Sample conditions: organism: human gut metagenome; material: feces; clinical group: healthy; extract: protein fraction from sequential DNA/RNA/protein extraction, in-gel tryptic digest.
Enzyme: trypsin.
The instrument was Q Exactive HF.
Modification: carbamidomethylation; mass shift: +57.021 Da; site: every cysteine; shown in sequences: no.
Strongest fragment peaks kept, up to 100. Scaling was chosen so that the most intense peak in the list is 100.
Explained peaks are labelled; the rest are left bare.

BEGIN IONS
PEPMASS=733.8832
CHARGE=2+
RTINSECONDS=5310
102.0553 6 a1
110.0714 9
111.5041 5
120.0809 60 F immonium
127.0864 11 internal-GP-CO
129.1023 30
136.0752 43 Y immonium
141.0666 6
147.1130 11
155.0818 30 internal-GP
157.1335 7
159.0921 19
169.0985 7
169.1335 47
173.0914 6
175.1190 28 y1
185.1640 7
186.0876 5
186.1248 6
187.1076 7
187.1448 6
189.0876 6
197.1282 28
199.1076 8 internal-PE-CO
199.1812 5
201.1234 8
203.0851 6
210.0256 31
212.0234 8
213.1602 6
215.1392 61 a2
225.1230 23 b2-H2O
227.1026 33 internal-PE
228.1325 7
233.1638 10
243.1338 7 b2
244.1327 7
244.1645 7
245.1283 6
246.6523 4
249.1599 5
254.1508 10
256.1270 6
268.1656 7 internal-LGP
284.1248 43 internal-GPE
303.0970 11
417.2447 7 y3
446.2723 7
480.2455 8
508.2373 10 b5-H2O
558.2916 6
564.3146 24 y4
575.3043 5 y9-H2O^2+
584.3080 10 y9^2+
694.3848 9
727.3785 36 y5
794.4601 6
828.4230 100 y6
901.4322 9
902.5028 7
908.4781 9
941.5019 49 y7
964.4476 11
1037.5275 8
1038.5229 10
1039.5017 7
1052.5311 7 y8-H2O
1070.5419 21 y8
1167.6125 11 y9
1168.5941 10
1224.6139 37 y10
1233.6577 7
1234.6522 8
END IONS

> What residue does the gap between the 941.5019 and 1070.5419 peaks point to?
It works out to 129.0400, which fits glutamate (E) (residue mass 129.0426).

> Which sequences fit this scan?
ELGPEITYFLER
Confidence: very strong, 99%

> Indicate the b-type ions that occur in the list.
b2.

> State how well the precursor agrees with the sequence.
Theoretical m/z = 733.8799, thus error = +4.5 ppm.

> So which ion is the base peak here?
The peak at m/z 828.4230 comes from y6, that is, the last 6 residues (TYFLER), charge 1+.

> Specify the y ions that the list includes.
y1, y3, y4, y5, y6, y7, y8, y9 and y10.